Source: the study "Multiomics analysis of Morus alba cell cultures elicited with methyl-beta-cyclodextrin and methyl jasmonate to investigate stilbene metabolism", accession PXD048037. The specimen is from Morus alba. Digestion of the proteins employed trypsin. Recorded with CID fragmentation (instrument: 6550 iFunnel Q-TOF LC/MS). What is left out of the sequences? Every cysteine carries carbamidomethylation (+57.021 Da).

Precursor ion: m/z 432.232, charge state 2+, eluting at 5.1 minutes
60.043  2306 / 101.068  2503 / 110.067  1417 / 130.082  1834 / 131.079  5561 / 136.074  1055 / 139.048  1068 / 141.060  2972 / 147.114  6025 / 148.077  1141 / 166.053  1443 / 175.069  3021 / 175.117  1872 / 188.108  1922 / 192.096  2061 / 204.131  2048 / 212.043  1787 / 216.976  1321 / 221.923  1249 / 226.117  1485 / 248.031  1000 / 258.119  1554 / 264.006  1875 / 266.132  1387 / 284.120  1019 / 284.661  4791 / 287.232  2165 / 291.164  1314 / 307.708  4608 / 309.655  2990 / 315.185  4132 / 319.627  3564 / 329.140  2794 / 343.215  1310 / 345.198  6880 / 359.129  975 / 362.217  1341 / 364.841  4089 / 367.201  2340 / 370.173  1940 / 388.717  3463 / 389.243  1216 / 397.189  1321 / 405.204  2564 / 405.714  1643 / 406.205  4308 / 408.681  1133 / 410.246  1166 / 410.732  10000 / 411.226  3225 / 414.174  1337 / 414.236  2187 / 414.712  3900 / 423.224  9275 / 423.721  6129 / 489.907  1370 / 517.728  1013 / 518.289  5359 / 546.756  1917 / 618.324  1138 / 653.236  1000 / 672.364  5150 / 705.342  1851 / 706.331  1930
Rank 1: SSK(carb)LNSGK
ID confidence: probable, 90%
Alternative assignments: -
Formula: C34H62N12O14
Calculated monoisotopic mass: 862.4508 Da
Intensity explained: 33%
Backbone bonds with an ion: 7 of 7
Source protein: Protein groES (L484_013551, W9R2W1)
Measured neutral mass: 862.449 Da
Annotated peaks: a1 (60.04); y1 (147.11); b2 (175.07); y2 (204.13); y3 (291.16); b3-NH3 (329.14); y6++ (345.20); y7++ (388.72); y4 (405.20); precursor-H2O++ (423.22); precursor-NH3++ (423.72); y5 (518.29); y6-NH3 (672.36)